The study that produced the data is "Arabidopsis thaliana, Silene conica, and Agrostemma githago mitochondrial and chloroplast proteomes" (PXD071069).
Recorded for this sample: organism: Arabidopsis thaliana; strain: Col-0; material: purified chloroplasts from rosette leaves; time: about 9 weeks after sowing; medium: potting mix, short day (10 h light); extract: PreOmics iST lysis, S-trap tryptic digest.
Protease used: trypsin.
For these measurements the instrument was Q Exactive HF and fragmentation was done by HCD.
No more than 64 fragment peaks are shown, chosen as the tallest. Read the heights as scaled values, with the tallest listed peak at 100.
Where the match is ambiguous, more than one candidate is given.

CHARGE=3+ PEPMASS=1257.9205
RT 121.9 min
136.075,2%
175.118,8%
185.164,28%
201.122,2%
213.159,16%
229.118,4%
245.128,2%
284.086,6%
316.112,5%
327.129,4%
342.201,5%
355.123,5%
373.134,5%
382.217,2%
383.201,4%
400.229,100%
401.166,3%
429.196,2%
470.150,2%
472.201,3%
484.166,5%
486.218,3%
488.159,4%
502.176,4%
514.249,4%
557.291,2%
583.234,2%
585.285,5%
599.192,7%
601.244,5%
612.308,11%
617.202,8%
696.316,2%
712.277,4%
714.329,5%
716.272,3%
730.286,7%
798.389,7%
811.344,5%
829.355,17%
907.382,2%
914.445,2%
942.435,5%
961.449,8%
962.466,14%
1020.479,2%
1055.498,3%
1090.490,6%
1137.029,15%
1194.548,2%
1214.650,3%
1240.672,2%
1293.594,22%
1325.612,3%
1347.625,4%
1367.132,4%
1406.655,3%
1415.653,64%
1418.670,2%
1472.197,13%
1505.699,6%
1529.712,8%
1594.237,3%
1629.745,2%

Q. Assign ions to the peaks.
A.
400.229  y3
1415.653  y24++
185.164  a2
1293.594  y22++
829.355  b8
213.159  b2
1137.029  y19++
962.466  y16++
1472.197  y25++
612.308  y5
175.118  y1
1529.712  y26++
961.449  y7
798.389  y6
1090.490  y8
1505.699  y13
342.201  b3
316.112  int DAE
585.285  b6
373.134  int EGDA
942.435  b9
714.329  b7
811.344  b8-H2O
1367.132  y23++
383.201  y3-NH3
514.249  b5
229.118  int VE
1347.625  y11
1055.498  y18++
1406.655  y24-H2O++
401.166  int VEGD
1594.237  y27++
1629.745  y28++
1418.670  y12
557.291  a6
1194.548  y20++
382.217  y3-H2O
914.445  a9
136.075  imm Y
429.196  int AEDL
201.122  int SI
696.316  b7-H2O
245.128  int PF

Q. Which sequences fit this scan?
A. {"IVEGDAEDLPFPTDYADRYVSAGSIEYWPDPQR": "99%"}

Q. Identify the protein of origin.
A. 2-methyl-6-phytyl-1,4-hydroquinone methyltransferase, chloroplastic (VTE3, Q9LY74, Arabidopsis thaliana), residues 161 to 193 (shared; other genes: 1).